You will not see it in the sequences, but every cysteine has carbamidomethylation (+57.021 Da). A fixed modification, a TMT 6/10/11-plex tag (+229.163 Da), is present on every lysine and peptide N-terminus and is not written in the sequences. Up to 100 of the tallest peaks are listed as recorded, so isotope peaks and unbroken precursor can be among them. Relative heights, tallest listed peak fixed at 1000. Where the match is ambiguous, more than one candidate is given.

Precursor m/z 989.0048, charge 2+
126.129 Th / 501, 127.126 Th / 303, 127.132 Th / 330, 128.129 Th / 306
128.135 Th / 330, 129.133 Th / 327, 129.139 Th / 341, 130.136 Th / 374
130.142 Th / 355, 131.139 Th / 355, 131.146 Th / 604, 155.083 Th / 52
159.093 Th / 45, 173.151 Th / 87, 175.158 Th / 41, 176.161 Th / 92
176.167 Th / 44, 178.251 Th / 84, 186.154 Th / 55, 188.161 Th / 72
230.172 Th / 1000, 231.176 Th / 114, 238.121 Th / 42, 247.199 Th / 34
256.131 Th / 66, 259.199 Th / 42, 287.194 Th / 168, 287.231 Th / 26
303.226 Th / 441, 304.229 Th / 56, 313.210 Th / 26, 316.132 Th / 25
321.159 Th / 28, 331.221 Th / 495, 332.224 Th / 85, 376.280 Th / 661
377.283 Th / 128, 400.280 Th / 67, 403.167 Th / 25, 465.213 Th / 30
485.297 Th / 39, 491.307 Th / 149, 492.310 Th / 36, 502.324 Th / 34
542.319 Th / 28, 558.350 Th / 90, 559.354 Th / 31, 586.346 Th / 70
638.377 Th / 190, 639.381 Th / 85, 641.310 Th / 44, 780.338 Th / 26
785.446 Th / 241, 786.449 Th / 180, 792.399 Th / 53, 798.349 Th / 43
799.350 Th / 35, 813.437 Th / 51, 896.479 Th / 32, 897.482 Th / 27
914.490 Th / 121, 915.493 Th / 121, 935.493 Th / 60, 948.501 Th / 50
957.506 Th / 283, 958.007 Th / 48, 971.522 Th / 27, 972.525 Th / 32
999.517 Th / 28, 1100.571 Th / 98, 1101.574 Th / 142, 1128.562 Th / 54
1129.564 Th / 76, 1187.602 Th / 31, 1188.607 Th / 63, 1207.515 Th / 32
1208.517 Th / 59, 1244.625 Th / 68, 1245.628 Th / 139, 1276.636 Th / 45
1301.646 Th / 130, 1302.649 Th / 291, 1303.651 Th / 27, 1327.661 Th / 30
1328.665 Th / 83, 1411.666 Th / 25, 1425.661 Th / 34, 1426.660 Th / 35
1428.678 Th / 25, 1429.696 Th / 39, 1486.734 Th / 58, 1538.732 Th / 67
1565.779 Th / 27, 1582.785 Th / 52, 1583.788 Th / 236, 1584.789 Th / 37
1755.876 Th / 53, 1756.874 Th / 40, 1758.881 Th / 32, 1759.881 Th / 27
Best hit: TPGTM[+15.9949]GSWEFFDK, probability 99%
Modified residues: oxidation on M5
Formula: C85[13C]8H135N17[15N]2O26S
Theoretical neutral mass: 1975.9755 Da
Matched intensity: 72%
Bond coverage: 11 of 12
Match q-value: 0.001
From protein: LL-diaminopimelate aminotransferase (dapL, Q18T09)
Location: 353-365
Neutral mass: 1975.995 Da
Residues whose order the peaks leave open: P2-G3
Identified fragments: {"126.129": "tag reporter", "127.126": "tag reporter", "127.132": "tag reporter", "128.129": "tag reporter", "128.135": "tag reporter", "129.133": "tag reporter", "129.139": "tag reporter", "130.136": "tag reporter", "130.142": "tag reporter", "131.139": "tag reporter", "131.146": "tag reporter", "159.093": "imm(W)", "230.172": "intact tag", "231.176": "intact tag iso1", "238.121": "internal PGT-H2O", "256.131": "internal PGT", "303.226": "a1", "304.229": "a1 iso1", "331.221": "b1", "332.224": "b1 iso1", "376.280": "y1", "377.283": "y1 iso1", "400.280": "a2", "403.167": "internal SWE", "485.297": "b3", "491.307": "y2", "492.310": "y2 iso1", "558.350": "a4", "559.354": "a4 iso1", "586.346": "b4", "638.377": "y3", "639.381": "y3 iso1", "785.446": "y4", "786.449": "y4 iso1", "813.437": "b7-CH4SO", "896.479": "y5-H2O", "897.482": "y5-H2O iso1", "914.490": "y5", "915.493": "y5 iso1", "999.517": "b8-CH4SO", "1100.571": "y6", "1128.562": "b9-CH4SO", "1187.602": "y7", "1244.625": "y8", "1327.661": "y9-CH4SO", "1582.785": "y12-CH4SO"}

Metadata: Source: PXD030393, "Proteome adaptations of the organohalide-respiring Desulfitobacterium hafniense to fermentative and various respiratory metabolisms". Species: Desulfitobacterium hafniense DCB-2. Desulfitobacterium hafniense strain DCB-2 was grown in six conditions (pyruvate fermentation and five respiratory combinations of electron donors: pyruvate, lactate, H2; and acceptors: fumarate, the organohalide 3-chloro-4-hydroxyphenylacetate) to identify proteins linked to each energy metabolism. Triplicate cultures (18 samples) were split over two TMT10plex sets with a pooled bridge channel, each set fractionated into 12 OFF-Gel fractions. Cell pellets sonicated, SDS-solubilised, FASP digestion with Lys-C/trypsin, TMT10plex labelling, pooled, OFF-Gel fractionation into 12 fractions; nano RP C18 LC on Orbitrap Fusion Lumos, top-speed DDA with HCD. Conditions of this sample: strain: DCB-2; material: cells; extract: OFF-Gel peptide fraction; fraction: 02. Proteins were digested with trypsin. Spectra were acquired by HCD fragmentation; the instrument was Orbitrap Fusion Lumos.